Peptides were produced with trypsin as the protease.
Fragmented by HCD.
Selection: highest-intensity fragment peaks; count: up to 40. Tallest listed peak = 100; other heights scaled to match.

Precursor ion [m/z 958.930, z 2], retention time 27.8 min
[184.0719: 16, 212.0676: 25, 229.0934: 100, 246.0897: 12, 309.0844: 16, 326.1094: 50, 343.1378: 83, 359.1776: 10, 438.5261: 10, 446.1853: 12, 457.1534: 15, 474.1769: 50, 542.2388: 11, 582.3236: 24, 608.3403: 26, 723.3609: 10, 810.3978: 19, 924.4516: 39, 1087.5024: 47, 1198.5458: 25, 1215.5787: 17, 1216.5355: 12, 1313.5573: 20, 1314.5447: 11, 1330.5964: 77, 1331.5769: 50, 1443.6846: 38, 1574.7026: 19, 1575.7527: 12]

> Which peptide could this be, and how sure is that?
1) NNNMIDQYNSDSNFIK (99%)

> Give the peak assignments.
b2+: 229.09
b3+: 343.14
y11+: 1330.60
b3-NH3+: 326.11
b4+: 474.18
y9+: 1087.50
y8+: 924.45
y12+: 1443.68
y5+: 608.34
b2-NH3+: 212.07
y10-NH3+: 1198.55
y11-NH3+: 1313.56
y7+: 810.40
y13+: 1574.70
y10+: 1215.58
b4-NH3+: 457.15
internal NM: 246.09
a4+: 446.19
internal NMI: 359.18
y6+: 723.36

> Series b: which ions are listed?
b2, b3 and b4.

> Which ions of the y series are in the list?
y5, y6, y7, y8, y9, y10, y11, y12 and y13.

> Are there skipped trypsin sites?
None were missed.

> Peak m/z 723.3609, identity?
mz=723.3609; ion=y6+; description=the last 6 residues (DSNFIK), charge 1+